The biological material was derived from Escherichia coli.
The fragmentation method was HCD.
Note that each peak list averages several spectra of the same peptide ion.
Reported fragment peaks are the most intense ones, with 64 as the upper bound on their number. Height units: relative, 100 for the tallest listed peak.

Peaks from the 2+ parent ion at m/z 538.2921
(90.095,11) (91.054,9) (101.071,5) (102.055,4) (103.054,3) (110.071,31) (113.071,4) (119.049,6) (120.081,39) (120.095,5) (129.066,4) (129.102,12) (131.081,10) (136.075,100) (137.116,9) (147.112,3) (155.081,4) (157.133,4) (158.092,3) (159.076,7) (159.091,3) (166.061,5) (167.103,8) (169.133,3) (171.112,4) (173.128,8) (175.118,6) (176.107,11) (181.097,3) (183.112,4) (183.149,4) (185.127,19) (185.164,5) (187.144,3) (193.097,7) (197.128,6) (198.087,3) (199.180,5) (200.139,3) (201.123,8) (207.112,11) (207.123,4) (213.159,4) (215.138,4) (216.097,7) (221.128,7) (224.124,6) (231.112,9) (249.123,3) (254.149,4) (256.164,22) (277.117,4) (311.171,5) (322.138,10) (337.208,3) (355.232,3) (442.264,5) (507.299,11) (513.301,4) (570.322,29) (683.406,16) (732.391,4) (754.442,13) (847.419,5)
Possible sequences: {"SAYALGASLGR[Label:13C(6)15N(4)]": "99%"}
Modifications: a heavy SILAC label on R11; Molecular formula: C40[13C]6H76N10[15N]4O15; Theoretical neutral mass: 1074.5697 Da; Backbone bonds with an ion: 8 of 10; Protein match: FKBP-type peptidyl-prolyl cis-trans isomerase FkpA (fkpA, P45523); Organism: Escherichia coli
Explained peaks: 185.127 [y1], 355.232 [y3], 442.264 [y4], 513.301 [y5], 570.322 [y6], 683.406 [y7], 754.442 [y8], 159.076 [b2], 322.138 [b3], 131.081 [a2], 198.087 [int(GAS-H2O)], 216.097 [int(GAS)], 136.075 [imm. Y]